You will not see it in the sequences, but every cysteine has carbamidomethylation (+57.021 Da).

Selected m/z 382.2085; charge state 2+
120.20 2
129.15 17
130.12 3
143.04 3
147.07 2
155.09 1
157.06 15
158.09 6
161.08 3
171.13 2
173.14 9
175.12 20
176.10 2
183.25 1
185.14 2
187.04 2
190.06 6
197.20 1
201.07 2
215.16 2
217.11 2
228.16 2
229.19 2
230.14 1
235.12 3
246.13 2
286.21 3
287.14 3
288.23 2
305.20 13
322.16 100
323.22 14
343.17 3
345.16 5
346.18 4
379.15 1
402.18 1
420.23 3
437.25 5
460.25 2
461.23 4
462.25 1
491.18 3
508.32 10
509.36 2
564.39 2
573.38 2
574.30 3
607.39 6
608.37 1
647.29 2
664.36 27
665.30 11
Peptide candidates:
1. VGVADFR, secure
Mods: none
Elemental formula: C34H54N10O10
Calculated monoisotopic mass: 762.4024 Da
Precursor mass error: +0.0 ppm
Cleavages seen: 6 of 6
Organism: Mycolicibacterium smegmatis
Order not fixed by the main ion series: none
Fragment assignments: 175.12 (y1), 322.16 (y2), 437.25 (y3), 508.32 (y4), 607.39 (y5), 664.36 (y6), 157.06 (b2), 305.20 (y2-NH3), 420.23 (y3-NH3), 491.18 (y4-NH3), 129.15 (a2), 228.16 (a3), 509.36 (y4 isotope), 608.37 (y5 isotope), 665.30 (y6 isotope)

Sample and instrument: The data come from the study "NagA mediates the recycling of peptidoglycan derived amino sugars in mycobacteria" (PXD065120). Source organism: Mycolicibacterium smegmatis. The sample: material: whole cells; medium: Middlebrook 7H9; time: mid-exponential phase (OD600 0.8); genotype: wild type. Proteins were proteolysed with trypsin. Instrument of acquisition: Orbitrap Fusion. Low-resolution MS/MS; allow 0.5 m/z on fragment masses.